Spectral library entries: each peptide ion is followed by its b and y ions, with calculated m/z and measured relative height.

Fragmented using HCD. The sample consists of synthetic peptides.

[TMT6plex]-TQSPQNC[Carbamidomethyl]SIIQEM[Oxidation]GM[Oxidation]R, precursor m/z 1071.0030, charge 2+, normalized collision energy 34
• m/z 175.119, Int. 19.0 y(1)
• m/z 331.218, Int. 46.0 b(1)
• m/z 379.176, Int. 9.0 y(3)
• m/z 459.276, Int. 67.0 b(2)
• m/z 526.211, Int. 7.0 y(4)
• m/z 546.308, Int. 100.0 b(3)
• m/z 771.420, Int. 15.0 b(5)
• m/z 783.312, Int. 5.0 y(6)
• m/z 798.352, Int. 5.0 y(13)++
• m/z 885.463, Int. 18.0 b(6)
• m/z 896.396, Int. 4.0 y(7)
• m/z 1009.481, Int. 3.0 y(8)
• m/z 1045.493, Int. 9.0 b(7)
• m/z 1132.525, Int. 11.0 b(8)
• m/z 1245.609, Int. 20.0 b(9)
• m/z 1358.694, Int. 13.0 b(10)
• m/z 1486.752, Int. 5.0 b(11)
• m/z 1595.698, Int. 3.0 y(13)
• m/z 1615.795, Int. 8.0 b(12)

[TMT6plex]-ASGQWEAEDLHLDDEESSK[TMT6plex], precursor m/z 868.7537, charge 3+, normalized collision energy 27
• m/z 301.207, Int. 25.0 b(1)
• m/z 376.276, Int. 41.0 y(1)
• m/z 463.308, Int. 16.0 y(2)
• m/z 550.340, Int. 25.0 y(3)
• m/z 573.319, Int. 13.0 b(4)
• m/z 644.815, Int. 72.0 y(9)++
• m/z 679.382, Int. 26.0 y(4)
• m/z 701.357, Int. 55.0 y(10)++
• m/z 727.349, Int. 100.0 b(11)++
• m/z 758.870, Int. 16.0 y(11)++
• m/z 759.399, Int. 12.0 b(5)
• m/z 783.891, Int. 47.0 b(12)++
• m/z 808.425, Int. 37.0 y(5)
• m/z 841.405, Int. 67.0 b(13)++
• m/z 888.441, Int. 20.0 b(6)
• m/z 898.918, Int. 39.0 b(14)++
• m/z 923.452, Int. 22.0 y(6)
• m/z 1027.961, Int. 22.0 b(16)++
• m/z 1038.479, Int. 65.0 y(7)
• m/z 1151.563, Int. 55.0 y(8)
• m/z 1203.548, Int. 50.0 b(9)
• m/z 1288.622, Int. 17.0 y(9)
• m/z 1316.632, Int. 28.0 b(10)

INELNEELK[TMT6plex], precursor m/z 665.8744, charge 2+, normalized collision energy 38
• m/z 228.134, Int. 60.0 b(2)
• m/z 357.177, Int. 65.0 b(3)
• m/z 376.276, Int. 100.0 y(1)
• m/z 470.261, Int. 3.0 b(4)
• m/z 489.360, Int. 68.0 y(2)
• m/z 618.402, Int. 44.0 y(3)
• m/z 747.445, Int. 35.0 y(4)
• m/z 861.488, Int. 46.0 y(5)
• m/z 974.572, Int. 13.0 y(6)
• m/z 1103.615, Int. 3.0 y(7)

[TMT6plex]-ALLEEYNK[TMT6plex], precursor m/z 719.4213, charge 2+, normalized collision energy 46
• m/z 301.207, Int. 100.0 b(1)
• m/z 376.276, Int. 16.0 y(1)
• m/z 414.291, Int. 57.0 b(2)
• m/z 490.319, Int. 13.0 y(2)
• m/z 527.375, Int. 24.0 b(3)
• m/z 653.382, Int. 6.0 y(3)
• m/z 656.418, Int. 24.0 b(4)
• m/z 782.425, Int. 4.0 y(4)
• m/z 785.461, Int. 10.0 b(5)
• m/z 1024.551, Int. 2.0 y(6)

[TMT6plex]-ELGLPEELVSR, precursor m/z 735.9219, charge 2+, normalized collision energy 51
• m/z 175.119, Int. 43.0 y(1)
• m/z 262.151, Int. 12.0 y(2)
• m/z 359.213, Int. 76.0 b(1)
• m/z 361.219, Int. 5.0 y(3)
• m/z 472.297, Int. 33.0 b(2)
• m/z 474.303, Int. 11.0 y(4)
• m/z 529.318, Int. 100.0 b(3)
• m/z 603.346, Int. 7.0 y(5)
• m/z 642.402, Int. 55.0 b(4)
• m/z 732.389, Int. 2.0 y(6)
• m/z 739.455, Int. 2.0 b(5)
• m/z 829.441, Int. 5.0 y(7)
• m/z 868.498, Int. 9.0 b(6)
• m/z 997.540, Int. 3.0 b(7)
• m/z 999.547, Int. 1.0 y(9)

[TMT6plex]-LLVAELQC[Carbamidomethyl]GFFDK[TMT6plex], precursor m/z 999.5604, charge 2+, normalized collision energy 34
• m/z 343.254, Int. 69.0 b(1)
• m/z 376.276, Int. 100.0 y(1)
• m/z 456.338, Int. 78.0 b(2)
• m/z 491.303, Int. 18.0 y(2)
• m/z 555.407, Int. 64.0 b(3)
• m/z 626.444, Int. 32.0 b(4)
• m/z 638.371, Int. 15.0 y(3)
• m/z 755.486, Int. 48.0 b(5)
• m/z 842.461, Int. 20.0 y(5)
• m/z 868.570, Int. 31.0 b(6)
• m/z 996.629, Int. 16.0 b(7)
• m/z 1002.492, Int. 24.0 y(6)
• m/z 1130.550, Int. 23.0 y(7)
• m/z 1243.634, Int. 21.0 y(8)
• m/z 1443.714, Int. 25.0 y(10)
• m/z 1542.782, Int. 12.0 y(11)

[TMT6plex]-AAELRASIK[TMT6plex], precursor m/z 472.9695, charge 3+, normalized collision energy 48
• m/z 301.207, Int. 62.0 b(1)
• m/z 372.244, Int. 81.0 b(2)
• m/z 376.276, Int. 82.0 y(1)
• m/z 385.740, Int. 11.0 b(5)++
• m/z 402.269, Int. 3.0 y(5)++
• m/z 421.258, Int. 2.0 b(6)++
• m/z 458.811, Int. 16.0 y(6)++
• m/z 464.774, Int. 5.0 b(7)++
• m/z 489.360, Int. 19.0 y(2)
• m/z 501.287, Int. 100.0 b(3)
• m/z 558.851, Int. 2.0 y(8)++
• m/z 576.392, Int. 22.0 y(3)
• m/z 614.371, Int. 17.0 b(4)
• m/z 647.429, Int. 21.0 y(4)

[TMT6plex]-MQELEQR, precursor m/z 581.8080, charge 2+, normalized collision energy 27
• m/z 175.119, Int. 22.0 y(1)
• m/z 303.178, Int. 100.0 y(2)
• m/z 361.211, Int. 11.0 b(1)
• m/z 489.269, Int. 5.0 b(2)
• m/z 545.304, Int. 18.0 y(4)
• m/z 618.312, Int. 25.0 b(3)
• m/z 674.347, Int. 3.0 y(5)
• m/z 731.396, Int. 14.0 b(4)
• m/z 802.405, Int. 8.0 y(6)
• m/z 860.439, Int. 58.0 b(5)
• m/z 988.497, Int. 8.0 b(6)

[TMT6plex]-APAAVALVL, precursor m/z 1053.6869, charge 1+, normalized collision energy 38
• m/z 231.170, Int. 2.0 y(2)
• m/z 301.207, Int. 96.0 b(1)
• m/z 398.260, Int. 11.0 b(2)
• m/z 469.297, Int. 44.0 b(3)
• m/z 540.334, Int. 100.0 b(4)
• m/z 639.403, Int. 64.0 b(5)
• m/z 710.440, Int. 73.0 b(6)
• m/z 823.524, Int. 26.0 b(7)
• m/z 922.592, Int. 5.0 b(8)